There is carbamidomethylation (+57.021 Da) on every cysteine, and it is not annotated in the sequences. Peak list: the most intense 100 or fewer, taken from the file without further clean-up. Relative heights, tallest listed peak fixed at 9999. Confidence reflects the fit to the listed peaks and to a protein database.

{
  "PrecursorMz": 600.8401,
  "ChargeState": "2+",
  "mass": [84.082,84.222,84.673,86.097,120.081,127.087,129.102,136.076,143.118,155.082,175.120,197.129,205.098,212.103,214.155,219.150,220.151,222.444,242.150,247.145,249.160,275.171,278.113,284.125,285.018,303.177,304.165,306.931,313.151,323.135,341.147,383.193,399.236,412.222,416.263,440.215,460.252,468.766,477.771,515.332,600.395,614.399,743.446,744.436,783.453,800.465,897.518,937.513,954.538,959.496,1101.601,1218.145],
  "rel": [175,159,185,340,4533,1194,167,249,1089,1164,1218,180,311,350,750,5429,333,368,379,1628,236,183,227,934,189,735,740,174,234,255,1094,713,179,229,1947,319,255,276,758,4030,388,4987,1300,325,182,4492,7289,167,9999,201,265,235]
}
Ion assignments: 175.120 y1; 303.177 y2; 416.263 y3; 515.332 y4; 614.399 y5; 743.446 y6; 800.465 y7; 897.518 y8; 954.538 y9; 477.771 y9^2; 1101.601 y10; 247.145 b2; 304.165 b3; 399.236 y3-NH3; 937.513 y9-NH3; 468.766 y9-H2O^2; 219.150 a2; 127.087 internal GP-CO; 155.082 internal GP; 205.098 internal FG; 212.103 internal GPG; 214.155 internal IQ-CO; 242.150 internal IQ; 284.125 internal PGE; 341.147 internal GPGE; 383.193 internal PGEV; 86.097 imm(L/I); 120.081 imm(F); 220.151 a2 isotope
Best candidate: VFGPGEVVIQR (confidence 99%)
PTMs: none; Calculated mass: 1199.6663 Da; Precursor error: -0.5 ppm; Matched intensity: 90%; Bond coverage: 10 of 10; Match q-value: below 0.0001; Protein match: Cupin type-2 domain-containing protein (BJF96_g7745, A0A2J8BW10); Species: Verticillium dahliae; Measured neutral mass: 1199.666 Da

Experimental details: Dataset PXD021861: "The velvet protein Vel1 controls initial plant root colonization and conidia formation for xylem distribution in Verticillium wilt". The sample derives from Verticillium dahliae JR2. Recorded for this sample: strain: JR2; material: mycelium; medium: potato dextrose medium; time: 72 h growth; extract: GFP-Trap affinity pull-down. The proteins had been digested by trypsin. Run on Q Exactive HF. These are deconvoluted peaks, so an ion of higher charge, the precursor included, can appear at its 1+ m/z.